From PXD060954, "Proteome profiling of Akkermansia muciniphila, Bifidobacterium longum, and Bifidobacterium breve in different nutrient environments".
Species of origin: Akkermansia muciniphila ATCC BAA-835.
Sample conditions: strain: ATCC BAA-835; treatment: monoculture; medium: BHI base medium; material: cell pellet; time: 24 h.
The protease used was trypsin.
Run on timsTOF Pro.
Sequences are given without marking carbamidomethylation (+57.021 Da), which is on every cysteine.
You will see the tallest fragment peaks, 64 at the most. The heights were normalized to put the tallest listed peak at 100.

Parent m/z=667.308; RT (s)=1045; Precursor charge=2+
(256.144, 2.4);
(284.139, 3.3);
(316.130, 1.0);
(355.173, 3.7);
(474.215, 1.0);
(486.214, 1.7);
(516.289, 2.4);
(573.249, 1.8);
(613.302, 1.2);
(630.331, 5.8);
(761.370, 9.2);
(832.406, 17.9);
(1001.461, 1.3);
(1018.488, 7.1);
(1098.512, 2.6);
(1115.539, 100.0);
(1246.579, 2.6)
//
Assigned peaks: 256.144 is internal-PW-28, 284.139 is internal-PW, 316.130 is b3, 355.173 is internal-PWA, 486.214 is internal-MPWA, 516.289 is y4, 573.249 is b5, 613.302 is y5-17, 630.331 is y5, 761.370 is y6, 832.406 is y7, 1001.461 is y8-17, 1018.488 is y8, 1098.512 is y9-17, 1115.539 is y9, 1246.579 is y10
Possible identities:
- SMPWAMNNINR | firm, 99%
Modified residues: none
Matched intensity: 99%
Backbone bonds with an ion: 7 of 10
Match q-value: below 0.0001
From protein: NADH dehydrogenase (Quinone) (Amuc_1612, B2ULY8)
Location: 356-366
Precursor neutral mass: 1332.601 Da